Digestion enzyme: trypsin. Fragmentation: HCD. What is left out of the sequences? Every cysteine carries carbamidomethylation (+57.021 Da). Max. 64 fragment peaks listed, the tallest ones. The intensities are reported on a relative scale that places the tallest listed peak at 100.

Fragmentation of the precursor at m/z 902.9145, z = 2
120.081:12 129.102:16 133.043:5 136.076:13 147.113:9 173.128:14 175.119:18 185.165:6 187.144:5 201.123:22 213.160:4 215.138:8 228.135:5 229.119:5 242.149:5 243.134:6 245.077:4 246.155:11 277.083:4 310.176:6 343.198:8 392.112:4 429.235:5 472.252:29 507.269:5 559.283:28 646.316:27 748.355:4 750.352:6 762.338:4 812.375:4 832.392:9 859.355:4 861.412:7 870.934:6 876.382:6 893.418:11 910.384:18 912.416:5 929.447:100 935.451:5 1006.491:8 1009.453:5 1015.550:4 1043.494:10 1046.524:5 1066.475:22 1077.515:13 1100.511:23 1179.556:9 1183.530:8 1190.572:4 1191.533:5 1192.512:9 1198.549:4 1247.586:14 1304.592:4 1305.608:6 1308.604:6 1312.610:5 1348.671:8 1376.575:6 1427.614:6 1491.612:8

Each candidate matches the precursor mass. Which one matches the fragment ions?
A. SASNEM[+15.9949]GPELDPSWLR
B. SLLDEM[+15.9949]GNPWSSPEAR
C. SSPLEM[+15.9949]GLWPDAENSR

B

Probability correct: 0.99
Annotated peaks: 173.128 is a2+, 175.119 is y1+, 201.123 is b2+, 229.119 is int. LD, 245.077 is int. DE, 246.155 is y2+, 277.083 is int. EM[+15.9949], 392.112 is int. DEM[+15.9949], 429.235 is b4+, 472.252 is y4+, 559.283 is y5+, 646.316 is y6+, 762.338 is b7+, 812.375 is b8-CH4SO+, 832.392 is y7+, 859.355 is b8-NH3+, 876.382 is b8+, 912.416 is y8-NH3+, 929.447 is y8+, 1043.494 is y9+, 1100.511 is y10+, 1376.575 is y12+, 1427.614 is y13-CH4SO+, 1491.612 is y13+